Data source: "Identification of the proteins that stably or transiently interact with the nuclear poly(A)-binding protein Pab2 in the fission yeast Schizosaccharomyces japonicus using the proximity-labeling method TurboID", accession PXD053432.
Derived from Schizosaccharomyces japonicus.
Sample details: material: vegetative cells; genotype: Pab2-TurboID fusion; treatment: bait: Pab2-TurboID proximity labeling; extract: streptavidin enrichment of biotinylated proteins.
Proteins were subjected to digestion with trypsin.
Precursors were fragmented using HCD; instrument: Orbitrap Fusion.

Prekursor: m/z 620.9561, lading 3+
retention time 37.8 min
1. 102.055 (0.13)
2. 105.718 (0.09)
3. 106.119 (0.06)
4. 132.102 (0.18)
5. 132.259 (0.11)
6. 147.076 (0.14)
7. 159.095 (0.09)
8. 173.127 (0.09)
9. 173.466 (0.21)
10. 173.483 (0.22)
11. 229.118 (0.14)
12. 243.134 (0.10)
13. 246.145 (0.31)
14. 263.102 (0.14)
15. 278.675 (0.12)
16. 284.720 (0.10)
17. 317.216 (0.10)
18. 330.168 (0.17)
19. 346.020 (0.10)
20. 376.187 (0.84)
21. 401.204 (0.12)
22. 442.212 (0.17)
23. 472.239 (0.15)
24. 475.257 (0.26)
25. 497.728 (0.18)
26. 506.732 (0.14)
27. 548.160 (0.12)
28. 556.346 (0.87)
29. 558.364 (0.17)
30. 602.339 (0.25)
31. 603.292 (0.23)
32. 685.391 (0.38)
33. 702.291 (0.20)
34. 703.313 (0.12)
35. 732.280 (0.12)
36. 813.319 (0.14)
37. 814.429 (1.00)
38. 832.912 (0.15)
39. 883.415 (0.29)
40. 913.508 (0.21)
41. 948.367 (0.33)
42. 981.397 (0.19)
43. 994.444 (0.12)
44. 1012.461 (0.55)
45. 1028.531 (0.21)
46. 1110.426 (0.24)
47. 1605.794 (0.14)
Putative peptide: TDLAADDMDVEEPAAAVK, secure, 99%
Mods: none
Calculated mass: 1859.8459 Da
Share of listed intensity explained: 38%
Protein match: Nucleolar protein 56 (nop56, B6K2A9)
Location: 433-450
Order not fixed by the main ion series: T1-L3, P13-A15, A16-K18
Peak annotations:
1. 102.055 (0.13) [imm. E]
2. 105.718 (0.09) [?]
3. 106.119 (0.06) [?]
4. 132.102 (0.18) [?]
5. 132.259 (0.11) [?]
6. 147.076 (0.14) [?]
7. 159.095 (0.09) [?]
8. 173.127 (0.09) [?]
9. 173.466 (0.21) [?]
10. 173.483 (0.22) [?]
11. 229.118 (0.14) [?]
12. 243.134 (0.10) [?]
13. 246.145 (0.31) [?]
14. 263.102 (0.14) [?]
15. 278.675 (0.12) [y(6)^2]
16. 284.720 (0.10) [?]
17. 317.216 (0.10) [y(3)]
18. 330.168 (0.17) [b(3)]
19. 346.020 (0.10) [?]
20. 376.187 (0.84) [?]
21. 401.204 (0.12) [b(4)]
22. 442.212 (0.17) [?]
23. 472.239 (0.15) [b(5)]
24. 475.257 (0.26) [?]
25. 497.728 (0.18) [?]
26. 506.732 (0.14) [?]
27. 548.160 (0.12) [?]
28. 556.346 (0.87) [y(6)]
29. 558.364 (0.17) [?]
30. 602.339 (0.25) [?]
31. 603.292 (0.23) [?]
32. 685.391 (0.38) [y(7)]
33. 702.291 (0.20) [b(7)]
34. 703.313 (0.12) [?]
35. 732.280 (0.12) [?]
36. 813.319 (0.14) [?]
37. 814.429 (1.00) [y(8)]
38. 832.912 (0.15) [?]
39. 883.415 (0.29) [?]
40. 913.508 (0.21) [y(9)]
41. 948.367 (0.33) [b(9)]
42. 981.397 (0.19) [?]
43. 994.444 (0.12) [?]
44. 1012.461 (0.55) [?]
45. 1028.531 (0.21) [y(10)]
46. 1110.426 (0.24) [?]
47. 1605.794 (0.14) [?]